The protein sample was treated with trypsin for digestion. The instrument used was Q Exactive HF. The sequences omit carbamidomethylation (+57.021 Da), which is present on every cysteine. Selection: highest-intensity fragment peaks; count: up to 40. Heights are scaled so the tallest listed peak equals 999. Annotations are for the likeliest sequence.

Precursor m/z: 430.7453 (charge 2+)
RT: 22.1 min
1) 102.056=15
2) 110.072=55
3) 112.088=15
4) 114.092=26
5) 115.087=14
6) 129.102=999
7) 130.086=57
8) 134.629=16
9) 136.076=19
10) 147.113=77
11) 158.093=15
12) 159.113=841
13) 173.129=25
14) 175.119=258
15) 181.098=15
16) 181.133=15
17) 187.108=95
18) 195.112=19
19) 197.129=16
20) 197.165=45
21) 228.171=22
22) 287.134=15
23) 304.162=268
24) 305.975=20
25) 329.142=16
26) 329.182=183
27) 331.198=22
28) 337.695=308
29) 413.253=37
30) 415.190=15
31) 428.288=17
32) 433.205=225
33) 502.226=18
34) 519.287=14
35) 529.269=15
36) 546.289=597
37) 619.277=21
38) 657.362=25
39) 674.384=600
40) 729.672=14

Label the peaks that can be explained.
175.119 y1
304.162 y2
433.205 y3
546.289 y4
674.384 y5
337.695 y5^2
187.108 b2
428.288 b4
158.093 y1-17
287.134 y2-17
415.190 y3-18
657.362 y5-17
329.182 y5-17^2
159.113 a2
228.171 int VK
102.056 E immonium
112.088 R-17 immonium

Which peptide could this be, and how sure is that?
SVKIEER - high, 98%

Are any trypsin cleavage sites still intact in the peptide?
1, on the C-terminal side of K3.

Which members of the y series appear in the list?
y1, y2, y3, y4 and y5.